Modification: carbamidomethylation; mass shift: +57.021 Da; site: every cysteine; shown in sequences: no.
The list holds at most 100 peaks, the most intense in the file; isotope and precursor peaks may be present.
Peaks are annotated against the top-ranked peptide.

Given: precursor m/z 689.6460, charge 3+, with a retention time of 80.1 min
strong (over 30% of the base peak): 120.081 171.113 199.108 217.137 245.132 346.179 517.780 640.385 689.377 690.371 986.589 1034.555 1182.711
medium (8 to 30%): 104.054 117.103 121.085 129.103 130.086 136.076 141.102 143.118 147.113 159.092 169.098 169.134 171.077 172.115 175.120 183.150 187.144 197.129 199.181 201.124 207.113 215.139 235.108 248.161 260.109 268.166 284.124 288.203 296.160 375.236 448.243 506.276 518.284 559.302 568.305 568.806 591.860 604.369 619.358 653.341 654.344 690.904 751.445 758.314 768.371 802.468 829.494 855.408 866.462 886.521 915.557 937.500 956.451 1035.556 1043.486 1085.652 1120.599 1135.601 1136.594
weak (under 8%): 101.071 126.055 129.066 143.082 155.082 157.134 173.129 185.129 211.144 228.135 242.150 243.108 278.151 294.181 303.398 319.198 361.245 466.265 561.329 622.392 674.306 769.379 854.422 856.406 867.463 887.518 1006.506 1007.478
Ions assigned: 175.120 y1, 288.203 y2, 375.236 y3, 506.276 y4, 653.341 y5, 768.371 y6, 855.408 y7, 956.451 y8, 1043.486 y9, 260.109 b2, 245.132 y4-NH3(2+), 758.314 b8-H2O, 104.054 immonium M, 120.081 immonium F, 121.085 immonium F 13C, 654.344 y5 13C, 769.379 y6 13C, 856.406 y7 13C
Matches:
#1 VCDGSLGSFTSTSN[Deamidated]FMSIR | 99%
Elemental formula: C86H135N23O32S2 | Monoisotopic mass: 2065.9085 Da | Cleavages seen: 10 of 18 | From protein: Scavenger receptor cysteine-rich domain-containing protein DMBT1 (Dmbt1, Q60997) | Residues: 1705-1723 | Protein's organism: Mus musculus | Measured neutral mass: 2065.916 Da | Residues whose order the peaks leave open: V1-C2, D3-T10

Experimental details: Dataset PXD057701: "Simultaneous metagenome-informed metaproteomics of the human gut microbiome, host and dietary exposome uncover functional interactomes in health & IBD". Organisms in this study: Homo sapiens and Mus musculus. The sample was digested using trypsin. Fragmentation = HCD.